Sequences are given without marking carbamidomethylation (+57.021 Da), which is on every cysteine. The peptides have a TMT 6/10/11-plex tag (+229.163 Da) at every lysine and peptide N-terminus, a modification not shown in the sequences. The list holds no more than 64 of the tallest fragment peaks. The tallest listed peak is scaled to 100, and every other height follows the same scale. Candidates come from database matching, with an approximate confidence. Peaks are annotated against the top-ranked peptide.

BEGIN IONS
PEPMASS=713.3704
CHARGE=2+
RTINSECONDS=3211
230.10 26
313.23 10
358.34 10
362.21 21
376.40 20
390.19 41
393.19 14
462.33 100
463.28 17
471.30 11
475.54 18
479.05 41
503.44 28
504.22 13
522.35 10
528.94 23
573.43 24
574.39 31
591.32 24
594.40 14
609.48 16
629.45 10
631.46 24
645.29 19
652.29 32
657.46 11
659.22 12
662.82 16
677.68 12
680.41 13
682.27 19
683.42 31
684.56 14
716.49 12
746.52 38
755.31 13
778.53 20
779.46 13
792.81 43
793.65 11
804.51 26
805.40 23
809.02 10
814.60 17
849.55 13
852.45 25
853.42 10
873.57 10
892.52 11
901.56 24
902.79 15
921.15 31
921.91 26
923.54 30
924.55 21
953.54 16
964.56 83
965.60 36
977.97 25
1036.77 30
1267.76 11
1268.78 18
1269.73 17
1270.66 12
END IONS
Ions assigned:
y(4)	462.33
y(8)	852.45
y(9)	923.54
b(1)	390.19
b(2)	503.44
b(3)	574.39
b(4)	631.46
b(5)	778.53
b(6)	849.55
b(7)	964.56
a(1)	362.21
y(4) 13C	463.28
b(5) 13C	779.46
y(8) 13C	853.42
y(9) 13C	924.55
b(7) 13C	965.60
Assignment: CIAGFADSTVR - 99%
Chemical formula: C58[13C]4H101N16[15N]O19S; Mass error: -1.6 ppm; Explained intensity: 36%; Bonds covered: 7 of 10; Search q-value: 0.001; Organism: Pelagomonas calceolata

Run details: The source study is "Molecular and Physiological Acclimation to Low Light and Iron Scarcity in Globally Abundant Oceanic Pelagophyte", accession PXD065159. Organism: Pelagomonas calceolata. Cell pellets lysed, proteins reduced, alkylated, trypsin digested, C18 desalted, TMT10plex labelled with pooled reference channels, five sets fractionated by high-pH C18 and analysed on an LTQ Orbitrap Velos. Recorded for this sample: strain: CCMP1756; material: cells; medium: Aquil synthetic seawater; mixed conditions: iron replete, deplete and resupply at high and low light, day and night, plus pooled reference; fraction: 10. Protein cleavage by trypsin. Mass spectrometer LTQ Orbitrap Velos, fragmentation CID. Fragments were measured at unit resolution, so match them within 0.5 m/z.